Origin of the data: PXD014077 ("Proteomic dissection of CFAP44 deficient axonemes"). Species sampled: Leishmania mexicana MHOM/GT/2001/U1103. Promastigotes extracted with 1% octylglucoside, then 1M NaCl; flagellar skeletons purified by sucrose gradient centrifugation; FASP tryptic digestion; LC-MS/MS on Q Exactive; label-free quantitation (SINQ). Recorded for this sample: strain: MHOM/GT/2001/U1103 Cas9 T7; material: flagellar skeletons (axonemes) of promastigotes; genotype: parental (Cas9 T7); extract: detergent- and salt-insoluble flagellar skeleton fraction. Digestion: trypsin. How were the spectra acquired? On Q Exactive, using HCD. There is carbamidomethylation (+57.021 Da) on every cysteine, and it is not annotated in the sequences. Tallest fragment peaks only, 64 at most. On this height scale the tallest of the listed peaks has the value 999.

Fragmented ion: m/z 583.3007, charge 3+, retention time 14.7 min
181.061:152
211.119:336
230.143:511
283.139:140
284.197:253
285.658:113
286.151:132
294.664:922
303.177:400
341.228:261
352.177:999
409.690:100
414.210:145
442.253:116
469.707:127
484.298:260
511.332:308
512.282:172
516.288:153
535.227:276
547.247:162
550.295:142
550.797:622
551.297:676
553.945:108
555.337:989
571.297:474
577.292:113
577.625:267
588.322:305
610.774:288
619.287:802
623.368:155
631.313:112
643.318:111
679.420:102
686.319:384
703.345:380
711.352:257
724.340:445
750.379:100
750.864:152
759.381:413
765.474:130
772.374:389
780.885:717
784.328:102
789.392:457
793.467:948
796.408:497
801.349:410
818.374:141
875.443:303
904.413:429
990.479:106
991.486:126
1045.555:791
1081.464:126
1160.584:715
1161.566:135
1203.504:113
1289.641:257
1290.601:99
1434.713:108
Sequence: AVLARPANHDDEQRR
Estimated probability: 0.99
Modified residues: none
Share of listed intensity explained: 60%
Backbone bonds with an ion: 9 of 14
Protein: EF-hand domain-containing protein (LMXM_08_1120, E9AMI2)
Residues: 484-498
Precursor neutral mass: 1746.880 Da
Residues the ladder does not order: A1-V2, A4-R5, P6-A7, Q13-R15
Fragment ions:
* 230.143 = y3++
* 588.322 = y4
* 294.664 = y4++
* 703.345 = y5
* 352.177 = y5++
* 818.374 = y6
* 409.690 = y6++
* 619.287 = y10++
* 789.392 = y13++
* 284.197 = b3
* 511.332 = b5
* 679.420 = b7
* 793.467 = b8
* 1045.555 = b10
* 1160.584 = b11
* 442.253 = y3-NH3
* 571.297 = y4-NH3
* 285.658 = y4-H2O++
* 286.151 = y4-NH3++
* 686.319 = y5-NH3
* 801.349 = y6-NH3
* 469.707 = y7-NH3++
* 610.774 = y10-NH3++
* 724.340 = y12-NH3++
* 780.885 = y13-NH3++
* 765.474 = a8
* 577.292 = prec-H2O+++
* 577.625 = prec-NH3+++
* 283.139 = internal-PAN
* 341.228 = internal-LAR
* 414.210 = internal-EQR
* 535.227 = internal-PANHD